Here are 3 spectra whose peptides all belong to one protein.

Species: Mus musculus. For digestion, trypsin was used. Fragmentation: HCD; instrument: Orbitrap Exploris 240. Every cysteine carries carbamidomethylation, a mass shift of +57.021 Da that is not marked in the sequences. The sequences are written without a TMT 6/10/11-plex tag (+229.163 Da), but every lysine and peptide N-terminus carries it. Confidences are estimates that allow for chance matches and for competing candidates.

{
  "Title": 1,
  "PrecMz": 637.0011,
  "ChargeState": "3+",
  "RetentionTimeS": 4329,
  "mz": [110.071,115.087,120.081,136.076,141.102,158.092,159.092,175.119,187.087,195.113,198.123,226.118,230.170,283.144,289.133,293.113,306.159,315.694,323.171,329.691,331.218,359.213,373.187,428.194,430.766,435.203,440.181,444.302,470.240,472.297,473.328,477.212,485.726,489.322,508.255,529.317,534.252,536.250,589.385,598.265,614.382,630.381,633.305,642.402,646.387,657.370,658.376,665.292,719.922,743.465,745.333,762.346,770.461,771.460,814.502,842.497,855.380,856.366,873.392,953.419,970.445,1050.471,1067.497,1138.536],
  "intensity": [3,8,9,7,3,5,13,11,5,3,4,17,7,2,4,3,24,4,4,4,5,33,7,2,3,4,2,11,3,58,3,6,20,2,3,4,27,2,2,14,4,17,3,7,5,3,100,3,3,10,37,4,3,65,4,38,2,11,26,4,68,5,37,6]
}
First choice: EIWLAPPQFYEMR
Est. probability: 99%
Matched peaks:
mz,ion
175.119,y1+
306.159,y2+
435.203,y3+
598.265,y4+
745.333,y5+
873.392,y6+
970.445,y7+
485.726,y7++
1067.497,y8+
534.252,y8++
1138.536,y9+
359.213,b1+
472.297,b2+
658.376,b3+
771.460,b4+
842.497,b5+
158.092,y1-NH3+
289.133,y2-NH3+
855.380,y6-H2O+
856.366,y6-NH3+
428.194,y6-H2O++
953.419,y7-NH3+
477.212,y7-NH3++
1050.471,y8-NH3+
331.218,a1+
444.302,a2+
630.381,a3+
743.465,a4+
814.502,a5+
195.113,int(PP)
198.123,int(PQ-CO)
226.118,int(PQ)
293.113,int(YE)
323.171,int(PPQ)
373.187,int(PQF)
440.181,int(FYE)
470.240,int(PPQF)
536.250,int(PQFY)
633.305,int(PPQFY)
665.292,int(PQFYE)
762.346,int(PPQFYE)
120.081,immonium F
136.076,immonium Y
159.092,immonium W
230.170,cleaved tag

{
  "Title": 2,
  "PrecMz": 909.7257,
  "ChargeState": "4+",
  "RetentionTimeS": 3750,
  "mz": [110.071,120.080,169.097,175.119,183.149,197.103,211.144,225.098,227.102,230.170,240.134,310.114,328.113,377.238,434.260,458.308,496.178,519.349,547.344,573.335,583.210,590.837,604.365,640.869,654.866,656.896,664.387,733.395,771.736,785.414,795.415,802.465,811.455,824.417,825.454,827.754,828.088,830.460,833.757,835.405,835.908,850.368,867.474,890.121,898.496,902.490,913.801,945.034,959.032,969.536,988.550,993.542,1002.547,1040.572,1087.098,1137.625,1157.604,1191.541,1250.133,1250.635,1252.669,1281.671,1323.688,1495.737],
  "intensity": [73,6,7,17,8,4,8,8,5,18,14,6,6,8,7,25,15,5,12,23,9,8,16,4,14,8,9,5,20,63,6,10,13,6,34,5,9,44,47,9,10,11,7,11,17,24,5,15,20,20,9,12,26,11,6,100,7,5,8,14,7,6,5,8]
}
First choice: FGLGPEPPRQPPFPGLSHGDADPAALPDDVALR
Est. probability: 99%
Matched peaks:
mz,ion
175.119,y1+
458.308,y4+
573.335,y5+
785.414,y7+
898.496,y8+
969.536,y9+
1040.572,y10+
1137.625,y11+
1323.688,y13+
1495.737,y15+
377.238,b1+
434.260,b2+
547.344,b3+
604.365,b4+
830.460,b6+
590.837,b9++
654.866,b10++
825.454,b13++
902.490,b15++
959.032,b16++
1002.547,b17++
733.395,b19+++
771.736,b20+++
795.415,b21+++
1250.133,b22++
833.757,b22+++
993.542,b17-H2O++
519.349,a3+
802.465,a6+
169.097,int(PA)
183.149,int(LP-CO)
197.103,int(SH-CO)
211.144,int(LP)
225.098,int(SH)
227.102,int(PE)
240.134,int(PAA)
310.114,int(HGD)
328.113,int(PDD)
110.071,immonium H
120.080,immonium F
230.170,cleaved tag
1250.635,b22++ isotope

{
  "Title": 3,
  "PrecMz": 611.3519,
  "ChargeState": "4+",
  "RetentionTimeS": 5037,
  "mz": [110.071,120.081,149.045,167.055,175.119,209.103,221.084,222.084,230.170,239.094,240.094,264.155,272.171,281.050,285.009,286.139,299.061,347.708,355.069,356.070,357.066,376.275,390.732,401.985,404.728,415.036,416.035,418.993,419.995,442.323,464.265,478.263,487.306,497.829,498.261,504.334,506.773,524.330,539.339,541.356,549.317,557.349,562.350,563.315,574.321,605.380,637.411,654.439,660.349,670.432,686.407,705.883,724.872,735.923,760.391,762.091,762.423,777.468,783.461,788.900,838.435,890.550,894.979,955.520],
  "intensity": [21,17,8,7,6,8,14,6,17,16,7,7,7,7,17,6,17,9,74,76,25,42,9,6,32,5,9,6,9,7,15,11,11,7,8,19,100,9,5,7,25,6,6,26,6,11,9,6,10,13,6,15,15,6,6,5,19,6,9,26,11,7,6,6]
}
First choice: ICAIREAFEEAGVLLLRPR
Est. probability: 99%
Matched peaks:
mz,ion
175.119,y1+
272.171,y2+
541.356,y4+
654.439,y5+
497.829,y9++
562.350,y10++
735.923,y13++
574.321,b3+
660.349,b9++
724.872,b10++
760.391,b11++
788.900,b12++
838.435,b13++
894.979,b14++
524.330,y4-NH3+
637.411,y5-NH3+
955.520,b6-NH3+
478.263,b6-NH3++
120.081,immonium F
230.170,cleaved tag

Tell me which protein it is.
Acyl-coenzyme A diphosphatase NUDT19 (Nudt19, P11930).

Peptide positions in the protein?
FGLGPEPPRQPPFPGLSHGDADPAALPDDVALR (74-106), ICAIREAFEEAGVLLLRPR (107-125), EIWLAPPQFYEMR (232-244).

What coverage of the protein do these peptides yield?
The coverage comes to 65 of 357 residues, or 18%.